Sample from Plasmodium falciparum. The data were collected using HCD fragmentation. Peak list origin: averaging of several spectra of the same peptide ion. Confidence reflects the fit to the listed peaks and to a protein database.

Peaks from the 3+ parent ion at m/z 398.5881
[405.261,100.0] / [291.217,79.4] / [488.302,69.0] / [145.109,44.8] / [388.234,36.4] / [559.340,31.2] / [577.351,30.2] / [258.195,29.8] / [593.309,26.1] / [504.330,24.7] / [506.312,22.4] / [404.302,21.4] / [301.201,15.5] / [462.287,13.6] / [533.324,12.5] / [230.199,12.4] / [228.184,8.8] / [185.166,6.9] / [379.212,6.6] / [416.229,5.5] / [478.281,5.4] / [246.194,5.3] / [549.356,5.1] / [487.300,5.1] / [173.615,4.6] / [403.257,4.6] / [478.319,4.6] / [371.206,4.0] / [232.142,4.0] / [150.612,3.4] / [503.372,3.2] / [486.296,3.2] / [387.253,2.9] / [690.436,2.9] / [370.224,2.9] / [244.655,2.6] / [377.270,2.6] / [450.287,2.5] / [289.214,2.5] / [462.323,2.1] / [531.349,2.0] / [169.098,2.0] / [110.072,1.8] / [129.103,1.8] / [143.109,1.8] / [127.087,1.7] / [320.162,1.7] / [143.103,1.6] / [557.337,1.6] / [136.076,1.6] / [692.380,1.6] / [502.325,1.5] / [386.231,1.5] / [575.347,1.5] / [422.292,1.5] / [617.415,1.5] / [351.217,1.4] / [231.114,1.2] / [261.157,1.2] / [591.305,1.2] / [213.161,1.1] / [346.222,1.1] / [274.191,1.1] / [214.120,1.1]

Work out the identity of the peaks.
405.261 is b2, 291.217 is y1, 488.302 is b3-H2O, 145.109 is whole tag, 388.234 is y2-NH3, 559.340 is b4-H2O, 577.351 is b4, 258.195 is b1, 504.330 is y3, 506.312 is b3, 230.199 is a1, 185.166 is internal LV-CO, 549.356 is a4, 487.300 is y3-NH3, 478.319 is a3, 387.253 is b2-H2O, 690.436 is b5, 377.270 is a2, 320.162 is internal FTA, 617.415 is y4, 213.161 is internal LV, 274.191 is y1-NH3, 214.120 is internal VN

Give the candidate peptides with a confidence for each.
[iTRAQ4plex]-LFTALVNK[iTRAQ4plex]
Assignment confidence: very high

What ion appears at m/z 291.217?
The ion y1 accounts for m/z 291.217: the last residue (K), charge 1+.

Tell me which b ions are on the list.
b1, b2, b3, b4 and b5.

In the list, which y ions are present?
y1, y3 and y4.